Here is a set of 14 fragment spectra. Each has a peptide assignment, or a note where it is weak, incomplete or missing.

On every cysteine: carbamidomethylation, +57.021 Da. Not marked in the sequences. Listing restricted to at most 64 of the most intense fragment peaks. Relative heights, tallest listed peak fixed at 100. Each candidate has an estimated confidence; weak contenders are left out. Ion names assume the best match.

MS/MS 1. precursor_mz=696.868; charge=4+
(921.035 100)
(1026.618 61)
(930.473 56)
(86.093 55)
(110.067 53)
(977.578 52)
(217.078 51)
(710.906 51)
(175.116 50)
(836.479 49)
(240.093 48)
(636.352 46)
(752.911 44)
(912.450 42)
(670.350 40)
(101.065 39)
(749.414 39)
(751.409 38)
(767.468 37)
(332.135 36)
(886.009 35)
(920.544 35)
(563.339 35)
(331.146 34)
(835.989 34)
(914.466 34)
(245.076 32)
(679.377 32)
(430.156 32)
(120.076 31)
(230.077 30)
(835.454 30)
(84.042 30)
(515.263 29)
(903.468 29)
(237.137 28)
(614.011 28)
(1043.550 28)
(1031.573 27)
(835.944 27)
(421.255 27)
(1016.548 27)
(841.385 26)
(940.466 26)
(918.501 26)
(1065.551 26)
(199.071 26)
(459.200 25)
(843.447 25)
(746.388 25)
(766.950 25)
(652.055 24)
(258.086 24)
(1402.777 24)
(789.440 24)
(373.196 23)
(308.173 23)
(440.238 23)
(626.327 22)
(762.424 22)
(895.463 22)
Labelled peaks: none made
Leading candidate: no reliable match

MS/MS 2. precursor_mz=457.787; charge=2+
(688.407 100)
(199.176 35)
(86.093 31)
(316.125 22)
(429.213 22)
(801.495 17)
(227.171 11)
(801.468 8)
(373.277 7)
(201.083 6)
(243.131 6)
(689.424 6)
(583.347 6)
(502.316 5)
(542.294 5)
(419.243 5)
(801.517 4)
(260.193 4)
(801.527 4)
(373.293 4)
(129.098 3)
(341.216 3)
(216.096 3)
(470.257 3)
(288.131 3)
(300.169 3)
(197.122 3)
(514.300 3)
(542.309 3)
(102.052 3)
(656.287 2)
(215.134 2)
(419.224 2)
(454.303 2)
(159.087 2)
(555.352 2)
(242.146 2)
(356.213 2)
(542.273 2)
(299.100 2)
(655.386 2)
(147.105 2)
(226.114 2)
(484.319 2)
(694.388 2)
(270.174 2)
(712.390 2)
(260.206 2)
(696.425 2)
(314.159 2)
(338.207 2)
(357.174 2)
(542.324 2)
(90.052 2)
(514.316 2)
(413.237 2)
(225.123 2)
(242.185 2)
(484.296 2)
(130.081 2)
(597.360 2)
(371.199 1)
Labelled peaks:
  260.19 y2
  373.28 y3
  502.32 y4
  688.41 y5
  801.50 y6
  227.17 b2
  413.24 b3
  542.29 b4
  655.39 b5
  130.08 y1-NH3
  242.19 y2-H2O
  484.32 y4-H2O
  199.18 a2
  514.30 a4
  215.13 internal EL-CO
  225.12 internal EL-H2O
  243.13 internal EL
  288.13 internal WE-CO
  300.17 internal IW
  316.13 internal WE
  338.21 internal ELI-H2O
  356.21 internal ELI
  429.21 internal IWE
  86.09 Imm-L/I
  102.05 Imm-E
Leading candidate: IIWELIK, probability 0.85 or something else, probability 0.15
Bonds covered: 5 of 6
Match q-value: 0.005

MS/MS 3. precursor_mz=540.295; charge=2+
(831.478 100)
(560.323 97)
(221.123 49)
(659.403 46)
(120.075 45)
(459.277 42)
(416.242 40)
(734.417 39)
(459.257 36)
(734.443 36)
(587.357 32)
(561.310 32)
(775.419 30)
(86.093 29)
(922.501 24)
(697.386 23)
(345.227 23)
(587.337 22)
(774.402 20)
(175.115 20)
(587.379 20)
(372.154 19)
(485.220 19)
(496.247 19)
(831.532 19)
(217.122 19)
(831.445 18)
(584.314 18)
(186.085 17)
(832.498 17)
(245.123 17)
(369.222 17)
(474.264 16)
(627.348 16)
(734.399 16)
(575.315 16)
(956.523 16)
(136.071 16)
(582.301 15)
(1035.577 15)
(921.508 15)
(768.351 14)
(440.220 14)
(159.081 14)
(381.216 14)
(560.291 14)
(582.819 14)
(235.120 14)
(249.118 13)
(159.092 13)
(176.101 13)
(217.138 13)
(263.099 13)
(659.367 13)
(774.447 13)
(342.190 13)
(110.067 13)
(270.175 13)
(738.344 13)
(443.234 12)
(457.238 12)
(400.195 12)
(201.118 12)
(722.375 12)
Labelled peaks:
  175.12 y1
  345.23 y3
  474.26 y4
  587.36 y5
  734.42 y6
  831.48 y7
  416.24 y7^2
  249.12 b2
  457.24 y4-NH3
  774.40 b7-H2O
  221.12 a2
Leading candidate: TFPFLEGLR, probability 0.95
Bonds covered: 6 of 8
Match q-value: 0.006

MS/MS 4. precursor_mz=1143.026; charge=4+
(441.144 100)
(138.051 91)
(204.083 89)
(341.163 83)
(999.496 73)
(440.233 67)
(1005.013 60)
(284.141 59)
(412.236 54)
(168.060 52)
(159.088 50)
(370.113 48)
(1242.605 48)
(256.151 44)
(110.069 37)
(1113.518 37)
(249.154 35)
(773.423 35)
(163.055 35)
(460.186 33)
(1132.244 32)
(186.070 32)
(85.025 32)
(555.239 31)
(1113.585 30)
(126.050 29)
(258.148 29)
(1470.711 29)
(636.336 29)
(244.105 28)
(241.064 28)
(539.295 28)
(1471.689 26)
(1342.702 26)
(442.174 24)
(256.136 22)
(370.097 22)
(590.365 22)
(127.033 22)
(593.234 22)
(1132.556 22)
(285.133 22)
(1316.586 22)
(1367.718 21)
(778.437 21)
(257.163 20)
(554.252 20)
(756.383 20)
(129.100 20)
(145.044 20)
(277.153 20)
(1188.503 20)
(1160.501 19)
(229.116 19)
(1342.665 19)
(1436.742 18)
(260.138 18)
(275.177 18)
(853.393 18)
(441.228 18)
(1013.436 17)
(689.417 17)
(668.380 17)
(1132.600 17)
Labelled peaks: none made
Leading candidate: not identified

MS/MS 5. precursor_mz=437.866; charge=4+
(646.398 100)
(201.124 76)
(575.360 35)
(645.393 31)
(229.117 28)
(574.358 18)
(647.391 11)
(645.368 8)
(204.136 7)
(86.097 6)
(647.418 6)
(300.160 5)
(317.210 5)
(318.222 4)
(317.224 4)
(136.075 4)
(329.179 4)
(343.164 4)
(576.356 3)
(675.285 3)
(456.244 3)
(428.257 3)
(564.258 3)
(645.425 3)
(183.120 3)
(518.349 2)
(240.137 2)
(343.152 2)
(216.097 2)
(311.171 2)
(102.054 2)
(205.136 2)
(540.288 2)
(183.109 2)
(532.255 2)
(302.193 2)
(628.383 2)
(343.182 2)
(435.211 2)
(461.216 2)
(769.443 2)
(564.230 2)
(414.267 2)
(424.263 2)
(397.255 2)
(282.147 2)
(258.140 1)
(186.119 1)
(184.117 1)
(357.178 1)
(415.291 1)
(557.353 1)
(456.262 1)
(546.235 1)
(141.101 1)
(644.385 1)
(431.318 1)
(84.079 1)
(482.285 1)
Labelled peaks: none made
Leading candidate: unassigned

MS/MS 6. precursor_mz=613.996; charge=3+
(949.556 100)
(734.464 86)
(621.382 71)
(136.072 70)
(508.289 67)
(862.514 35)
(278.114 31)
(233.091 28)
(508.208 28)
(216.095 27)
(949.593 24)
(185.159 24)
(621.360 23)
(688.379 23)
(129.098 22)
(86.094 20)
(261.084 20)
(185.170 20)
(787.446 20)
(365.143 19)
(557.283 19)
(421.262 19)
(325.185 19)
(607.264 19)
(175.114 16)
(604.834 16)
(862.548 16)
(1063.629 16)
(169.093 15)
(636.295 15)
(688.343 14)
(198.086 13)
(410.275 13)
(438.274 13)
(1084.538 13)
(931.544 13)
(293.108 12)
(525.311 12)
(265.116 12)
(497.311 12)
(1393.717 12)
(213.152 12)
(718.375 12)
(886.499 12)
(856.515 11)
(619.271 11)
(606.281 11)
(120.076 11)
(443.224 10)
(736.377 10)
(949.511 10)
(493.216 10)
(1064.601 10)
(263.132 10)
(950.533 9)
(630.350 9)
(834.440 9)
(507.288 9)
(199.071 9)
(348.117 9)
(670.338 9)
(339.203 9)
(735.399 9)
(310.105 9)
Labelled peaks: none made
Leading candidate: unknown

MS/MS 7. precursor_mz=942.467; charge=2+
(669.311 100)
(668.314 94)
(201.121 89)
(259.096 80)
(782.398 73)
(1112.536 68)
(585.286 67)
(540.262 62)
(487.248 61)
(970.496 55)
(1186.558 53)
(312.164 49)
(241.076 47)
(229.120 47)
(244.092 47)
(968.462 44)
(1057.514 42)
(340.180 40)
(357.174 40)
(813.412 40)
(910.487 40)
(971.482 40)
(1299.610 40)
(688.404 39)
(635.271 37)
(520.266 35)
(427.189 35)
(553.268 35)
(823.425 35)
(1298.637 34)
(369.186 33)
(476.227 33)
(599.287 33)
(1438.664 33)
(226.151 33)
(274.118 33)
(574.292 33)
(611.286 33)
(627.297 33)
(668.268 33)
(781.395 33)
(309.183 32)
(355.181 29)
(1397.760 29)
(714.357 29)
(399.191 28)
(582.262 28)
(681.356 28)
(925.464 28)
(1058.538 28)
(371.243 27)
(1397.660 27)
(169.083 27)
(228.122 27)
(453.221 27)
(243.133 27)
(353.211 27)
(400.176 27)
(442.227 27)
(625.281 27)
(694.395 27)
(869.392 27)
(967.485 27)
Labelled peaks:
  487.25 y4
  970.50 y8
  1057.51 y9
  1186.56 y10
  1299.61 y11
  229.12 b2
  585.29 b5
  1397.66 b12
  259.10 y2-H2O
  520.27 y9-H2O^2
  681.36 b6-NH3
  201.12 a2
  357.17 internal LNE
  442.23 internal ESPK
Leading candidate: DLLNELESPKEEPIEE, probability 0.90
Bonds covered: 6 of 15
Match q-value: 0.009

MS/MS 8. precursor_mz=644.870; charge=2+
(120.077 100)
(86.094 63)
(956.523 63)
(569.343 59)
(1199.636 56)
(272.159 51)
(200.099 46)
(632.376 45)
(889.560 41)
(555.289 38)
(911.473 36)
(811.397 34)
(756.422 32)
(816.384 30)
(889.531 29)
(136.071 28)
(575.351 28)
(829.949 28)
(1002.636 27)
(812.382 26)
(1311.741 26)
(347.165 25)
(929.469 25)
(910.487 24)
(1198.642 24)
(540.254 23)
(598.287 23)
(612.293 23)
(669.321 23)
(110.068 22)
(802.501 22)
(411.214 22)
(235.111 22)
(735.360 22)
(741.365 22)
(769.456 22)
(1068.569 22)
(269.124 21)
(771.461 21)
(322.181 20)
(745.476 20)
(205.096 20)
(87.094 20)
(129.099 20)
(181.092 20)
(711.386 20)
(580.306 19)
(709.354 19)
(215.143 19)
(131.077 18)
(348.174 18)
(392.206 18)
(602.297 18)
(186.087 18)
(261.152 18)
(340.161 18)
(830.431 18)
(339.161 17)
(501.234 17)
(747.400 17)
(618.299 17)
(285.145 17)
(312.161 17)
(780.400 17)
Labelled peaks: none made
Leading candidate: unassigned

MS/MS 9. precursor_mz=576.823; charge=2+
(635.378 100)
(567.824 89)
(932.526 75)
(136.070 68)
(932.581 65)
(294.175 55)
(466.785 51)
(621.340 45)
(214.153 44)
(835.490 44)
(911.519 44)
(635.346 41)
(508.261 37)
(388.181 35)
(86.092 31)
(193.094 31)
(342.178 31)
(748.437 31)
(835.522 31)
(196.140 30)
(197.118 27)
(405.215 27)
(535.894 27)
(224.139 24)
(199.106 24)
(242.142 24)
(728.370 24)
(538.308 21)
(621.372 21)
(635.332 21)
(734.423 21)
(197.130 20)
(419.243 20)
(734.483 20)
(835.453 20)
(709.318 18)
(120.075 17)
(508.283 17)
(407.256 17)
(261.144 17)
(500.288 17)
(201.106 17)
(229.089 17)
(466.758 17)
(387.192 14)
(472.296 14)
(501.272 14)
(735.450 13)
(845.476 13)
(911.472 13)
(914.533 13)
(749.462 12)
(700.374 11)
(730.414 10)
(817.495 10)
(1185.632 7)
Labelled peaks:
  294.18 y2
  407.26 y3
  538.31 y4
  635.35 y5
  748.44 y6
  911.52 y7
  242.14 b2
  405.22 b3
  261.14 y4-NH3^2
  224.14 b2-H2O
  387.19 b3-H2O
  388.18 b3-NH3
  500.29 b4-H2O
  501.27 b4-NH3
  728.37 b6-H2O
  214.15 a2
  567.82 parent-H2O^2
  342.18 internal LPM
Leading candidate: QLYLPMLFK, probability 0.95
Bonds covered: 6 of 8
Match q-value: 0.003

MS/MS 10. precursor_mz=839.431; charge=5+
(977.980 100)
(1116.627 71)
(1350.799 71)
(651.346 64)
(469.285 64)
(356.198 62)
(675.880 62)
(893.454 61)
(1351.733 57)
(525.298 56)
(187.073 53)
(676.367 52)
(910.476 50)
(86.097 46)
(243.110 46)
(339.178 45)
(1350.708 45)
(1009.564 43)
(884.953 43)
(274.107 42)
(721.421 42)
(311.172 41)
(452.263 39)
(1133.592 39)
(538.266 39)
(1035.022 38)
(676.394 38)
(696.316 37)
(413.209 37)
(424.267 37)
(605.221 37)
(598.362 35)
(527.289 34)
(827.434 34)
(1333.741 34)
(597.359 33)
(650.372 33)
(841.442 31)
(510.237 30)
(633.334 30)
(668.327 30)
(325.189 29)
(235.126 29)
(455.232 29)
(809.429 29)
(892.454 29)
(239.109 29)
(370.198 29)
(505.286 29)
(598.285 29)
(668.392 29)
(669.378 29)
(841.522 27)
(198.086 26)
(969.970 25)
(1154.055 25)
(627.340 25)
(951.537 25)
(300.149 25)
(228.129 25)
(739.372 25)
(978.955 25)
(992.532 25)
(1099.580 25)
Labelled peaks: none made
Leading candidate: unknown

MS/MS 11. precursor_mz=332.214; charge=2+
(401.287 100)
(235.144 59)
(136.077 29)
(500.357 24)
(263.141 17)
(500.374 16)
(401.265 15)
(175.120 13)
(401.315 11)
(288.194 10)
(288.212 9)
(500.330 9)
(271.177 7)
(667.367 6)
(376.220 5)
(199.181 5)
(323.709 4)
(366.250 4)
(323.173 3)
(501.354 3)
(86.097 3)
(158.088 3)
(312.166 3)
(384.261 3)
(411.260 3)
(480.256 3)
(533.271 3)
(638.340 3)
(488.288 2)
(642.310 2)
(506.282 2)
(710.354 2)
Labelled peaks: none made
Leading candidate: no peptide assigned

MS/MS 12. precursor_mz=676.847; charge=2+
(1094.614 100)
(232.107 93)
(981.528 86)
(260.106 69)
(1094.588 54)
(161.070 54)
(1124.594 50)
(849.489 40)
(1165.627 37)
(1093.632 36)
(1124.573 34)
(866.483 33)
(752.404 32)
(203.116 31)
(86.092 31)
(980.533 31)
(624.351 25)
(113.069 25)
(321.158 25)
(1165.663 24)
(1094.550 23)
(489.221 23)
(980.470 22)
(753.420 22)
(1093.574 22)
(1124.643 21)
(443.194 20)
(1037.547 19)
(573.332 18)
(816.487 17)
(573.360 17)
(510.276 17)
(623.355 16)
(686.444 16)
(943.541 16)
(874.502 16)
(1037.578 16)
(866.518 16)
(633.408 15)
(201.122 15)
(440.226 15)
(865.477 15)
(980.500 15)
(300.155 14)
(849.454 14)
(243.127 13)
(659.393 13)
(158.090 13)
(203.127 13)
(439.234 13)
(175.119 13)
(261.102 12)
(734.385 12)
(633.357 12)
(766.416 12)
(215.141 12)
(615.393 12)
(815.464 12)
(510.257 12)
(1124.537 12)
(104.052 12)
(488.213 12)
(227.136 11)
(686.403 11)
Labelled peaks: none made
Leading candidate: no confident match

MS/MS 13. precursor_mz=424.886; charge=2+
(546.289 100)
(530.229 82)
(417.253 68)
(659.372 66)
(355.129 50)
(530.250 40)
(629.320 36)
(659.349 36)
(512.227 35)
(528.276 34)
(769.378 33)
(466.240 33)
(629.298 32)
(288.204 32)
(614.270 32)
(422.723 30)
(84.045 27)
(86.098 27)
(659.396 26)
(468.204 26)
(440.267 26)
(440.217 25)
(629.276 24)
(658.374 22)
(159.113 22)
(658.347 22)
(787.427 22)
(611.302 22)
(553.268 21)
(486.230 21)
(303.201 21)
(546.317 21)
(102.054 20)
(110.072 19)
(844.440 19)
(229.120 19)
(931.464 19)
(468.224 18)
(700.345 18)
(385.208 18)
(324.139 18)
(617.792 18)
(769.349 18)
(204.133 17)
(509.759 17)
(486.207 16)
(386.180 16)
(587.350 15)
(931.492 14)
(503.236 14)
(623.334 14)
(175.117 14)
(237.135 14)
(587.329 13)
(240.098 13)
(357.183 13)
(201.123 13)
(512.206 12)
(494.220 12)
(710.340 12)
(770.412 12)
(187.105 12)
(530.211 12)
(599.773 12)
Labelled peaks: none made
Leading candidate: unidentified

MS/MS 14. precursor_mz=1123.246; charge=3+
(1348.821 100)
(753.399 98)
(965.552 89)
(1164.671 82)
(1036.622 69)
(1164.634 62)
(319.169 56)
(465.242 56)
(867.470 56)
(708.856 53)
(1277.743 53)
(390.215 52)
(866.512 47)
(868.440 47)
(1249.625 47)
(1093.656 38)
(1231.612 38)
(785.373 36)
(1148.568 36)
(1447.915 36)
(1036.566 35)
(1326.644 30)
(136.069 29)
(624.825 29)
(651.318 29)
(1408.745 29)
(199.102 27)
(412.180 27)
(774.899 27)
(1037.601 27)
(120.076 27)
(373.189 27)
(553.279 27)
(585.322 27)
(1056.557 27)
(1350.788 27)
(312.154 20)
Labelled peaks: none made
Leading candidate: no peptide assigned

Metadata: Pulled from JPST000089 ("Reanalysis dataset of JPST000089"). The specimen is from Homo sapiens. The digestion used trypsin. Spectra were acquired on TripleTOF 5600.